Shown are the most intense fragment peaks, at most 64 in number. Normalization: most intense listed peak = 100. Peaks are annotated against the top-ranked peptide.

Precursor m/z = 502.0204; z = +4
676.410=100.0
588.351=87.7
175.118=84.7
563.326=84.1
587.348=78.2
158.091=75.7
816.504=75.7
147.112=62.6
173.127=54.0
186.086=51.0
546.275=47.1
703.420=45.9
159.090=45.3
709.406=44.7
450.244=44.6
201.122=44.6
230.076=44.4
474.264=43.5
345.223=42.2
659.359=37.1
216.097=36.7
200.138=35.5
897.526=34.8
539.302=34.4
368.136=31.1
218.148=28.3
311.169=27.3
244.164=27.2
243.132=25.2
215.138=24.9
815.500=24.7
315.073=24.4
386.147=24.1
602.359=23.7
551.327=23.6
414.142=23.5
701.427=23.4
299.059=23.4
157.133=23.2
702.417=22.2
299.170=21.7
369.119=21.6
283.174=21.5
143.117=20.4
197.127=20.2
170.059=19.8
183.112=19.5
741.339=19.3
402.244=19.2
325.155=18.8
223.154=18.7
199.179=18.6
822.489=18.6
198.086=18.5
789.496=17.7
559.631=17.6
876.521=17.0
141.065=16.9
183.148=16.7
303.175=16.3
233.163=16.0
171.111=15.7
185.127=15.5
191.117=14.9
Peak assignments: 175.12 (y1) | 158.09 (y1-NH3) | 173.13 (a2) | 159.09 (imm W) | 709.41 (y6) | 201.12 (b2) | 539.30 (y4) | 311.17 (b3-H2O) | 299.17 (int QLG) | 183.11 (b2-H2O) | 402.24 (y3) | 822.49 (y7) | 559.63 (y14(3+)) | 303.18 (y2)
Sequences that fit: {"LSQPDKWEAQLGLHVQR": "99%"}
Calculated monoisotopic mass: 2004.0541 Da | Precursor mass error: -0.8 ppm | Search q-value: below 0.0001 | Measured neutral mass: 2004.052 Da | Stretches of unproven order: L1-S2, P4-Q10, G12-L13

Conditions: Sample origin: Sparus aurata. Sample details: material: skin mucus; treatment: hypoxia. The digesting enzyme was trypsin. Acquisition was done on Q Exactive.